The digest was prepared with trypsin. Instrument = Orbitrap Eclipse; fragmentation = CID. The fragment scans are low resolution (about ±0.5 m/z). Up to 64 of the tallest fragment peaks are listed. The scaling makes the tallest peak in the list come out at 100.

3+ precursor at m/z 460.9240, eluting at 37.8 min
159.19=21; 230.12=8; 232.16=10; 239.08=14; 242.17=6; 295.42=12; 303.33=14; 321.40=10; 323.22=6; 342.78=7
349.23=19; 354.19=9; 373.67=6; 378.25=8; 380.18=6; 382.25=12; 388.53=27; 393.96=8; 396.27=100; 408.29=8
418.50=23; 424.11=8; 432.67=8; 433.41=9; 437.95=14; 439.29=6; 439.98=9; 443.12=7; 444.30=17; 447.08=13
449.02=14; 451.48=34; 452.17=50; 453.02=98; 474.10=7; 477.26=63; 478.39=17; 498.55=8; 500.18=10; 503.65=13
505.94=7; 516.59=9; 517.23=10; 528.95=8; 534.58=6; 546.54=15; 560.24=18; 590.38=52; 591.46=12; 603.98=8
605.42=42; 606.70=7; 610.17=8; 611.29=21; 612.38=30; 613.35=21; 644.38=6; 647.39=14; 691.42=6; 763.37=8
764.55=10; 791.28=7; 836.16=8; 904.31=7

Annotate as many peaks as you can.
b4²⁺ = 396.27, b5²⁺ = 453.02, y4 = 477.26, y5 = 590.38, b3 = 605.42, W immonium = 159.19, y3 = 349.23, b7²⁺ = 560.24, y4 13C = 478.39, y4²⁺ = 239.08, y5 13C = 591.46, b6²⁺ or b2-NH3 = 517.23, b8²⁺ = 603.98, a1 = 378.25, b4 = 791.28

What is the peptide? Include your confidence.
(+304.21)-TQAWLQSSR
Confidence in the match: 99%

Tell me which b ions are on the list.
b3, b4, b5, b7 and b8.

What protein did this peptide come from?
Apolipoprotein C-IV (Apoc4, Q61268), residues 94 to 102.